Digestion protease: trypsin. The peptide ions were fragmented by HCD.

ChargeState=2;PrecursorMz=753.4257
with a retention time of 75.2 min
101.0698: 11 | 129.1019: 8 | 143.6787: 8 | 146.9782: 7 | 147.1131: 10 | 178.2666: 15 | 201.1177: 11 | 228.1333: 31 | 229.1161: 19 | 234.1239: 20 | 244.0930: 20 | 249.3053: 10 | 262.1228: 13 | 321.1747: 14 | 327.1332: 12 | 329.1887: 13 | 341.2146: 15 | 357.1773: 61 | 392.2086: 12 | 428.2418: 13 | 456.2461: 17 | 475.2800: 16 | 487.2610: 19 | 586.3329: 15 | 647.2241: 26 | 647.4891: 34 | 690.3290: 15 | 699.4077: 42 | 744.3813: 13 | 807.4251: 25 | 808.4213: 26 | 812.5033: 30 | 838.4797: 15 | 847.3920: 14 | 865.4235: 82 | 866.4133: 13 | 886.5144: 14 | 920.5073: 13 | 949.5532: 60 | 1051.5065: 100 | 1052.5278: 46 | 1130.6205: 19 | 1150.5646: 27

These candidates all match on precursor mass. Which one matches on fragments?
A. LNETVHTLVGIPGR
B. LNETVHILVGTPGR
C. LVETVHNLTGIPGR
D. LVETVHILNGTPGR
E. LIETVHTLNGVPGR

Candidate B, LNETVHILVGTPGR. Totals of matched b and y ions: 6 for A, 11 for B, 1 for C, 2 for D and 1 for E.

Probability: 99%
Explained peaks: 357.1773 b3; 949.5532 y9; 699.4077 y7; 228.1333 b2; 812.5033 y8; 807.4251 b7; 487.2610 y5; 475.2800 y9^2; 586.3329 y6; 329.1887 y3; 920.5073 b8